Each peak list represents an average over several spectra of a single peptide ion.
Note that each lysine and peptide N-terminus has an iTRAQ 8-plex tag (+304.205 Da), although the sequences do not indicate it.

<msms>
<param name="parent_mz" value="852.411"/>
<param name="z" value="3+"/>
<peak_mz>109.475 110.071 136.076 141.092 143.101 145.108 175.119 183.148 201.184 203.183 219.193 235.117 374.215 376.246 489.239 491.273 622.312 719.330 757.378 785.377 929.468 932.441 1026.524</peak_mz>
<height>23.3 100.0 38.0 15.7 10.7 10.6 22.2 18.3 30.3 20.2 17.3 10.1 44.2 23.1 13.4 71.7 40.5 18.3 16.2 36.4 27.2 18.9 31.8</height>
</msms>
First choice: ADMYFFSPEHPPLTEDAQR (99%)
Modifications: only the fixed ones; Theoretical neutral mass: 2554.2105 Da; Matched intensity: 78%; Stretches of unproven order: F6-H10, P12-L13, T14-E15, A17-Q18
Fragment ions: 110.071 = imm. H, 136.076 = imm. Y, 175.119 = y1, 235.117 = internal HP, 374.215 = y3, 376.246 = b1, 489.239 = y4, 491.273 = b2, 622.312 = b3, 719.330 = y6, 757.378 = a4, 785.377 = b4, 929.468 = y8, 932.441 = b5, 1026.524 = y9

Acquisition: The origin of the sample is Arabidopsis thaliana. How were the ions fragmented? By HCD.